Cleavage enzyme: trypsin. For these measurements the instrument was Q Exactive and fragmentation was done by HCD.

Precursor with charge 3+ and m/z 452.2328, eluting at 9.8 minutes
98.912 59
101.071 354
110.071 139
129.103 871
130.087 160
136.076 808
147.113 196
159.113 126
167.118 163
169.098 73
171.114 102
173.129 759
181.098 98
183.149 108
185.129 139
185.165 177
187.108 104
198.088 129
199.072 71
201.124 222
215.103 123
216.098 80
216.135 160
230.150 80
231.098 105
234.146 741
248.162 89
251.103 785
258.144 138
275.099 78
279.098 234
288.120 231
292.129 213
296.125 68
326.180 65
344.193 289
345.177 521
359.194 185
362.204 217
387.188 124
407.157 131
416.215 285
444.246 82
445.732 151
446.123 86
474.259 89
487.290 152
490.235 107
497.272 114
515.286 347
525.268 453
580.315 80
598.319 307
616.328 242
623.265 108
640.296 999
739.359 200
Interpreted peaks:
immonium Q	101.07
y(1)-H2O	129.10
y(1)-NH3	130.09
immonium Y	136.08
y(1)	147.11
internal-VT-CO	173.13
internal-VD-CO	187.11
internal-QS-H2O	198.09
internal-VT	201.12
internal-VD	215.10
internal-QS	216.10
y(2)-H2O	216.14
b(2)	230.15
internal-TE	231.10
y(2)	234.15
internal-DY-CO	251.10
b(5)++	258.14
internal-DY	279.10
internal-TEG	288.12
internal-YQ	292.13
y(3)-H2O	344.19
y(3)-NH3	345.18
b(3)	359.19
y(3)	362.20
internal-TEGV	387.19
internal-DYQ	407.16
b(4)	416.22
a(5)	487.29
y(9)-NH3++	490.24
b(5)-H2O	497.27
b(5)	515.29
y(4)	525.27
b(6)-H2O	598.32
b(6)	616.33
y(5)-NH3	623.27
y(5)	640.30
y(6)	739.36
Leading candidate: KTEGVTVDYQSK
Conf.: 0.99
Elemental formula: C58H95N15O22
Calculated mass: 1353.6776 Da
Error: -0.8 ppm
Backbone bonds with an ion: 10 of 11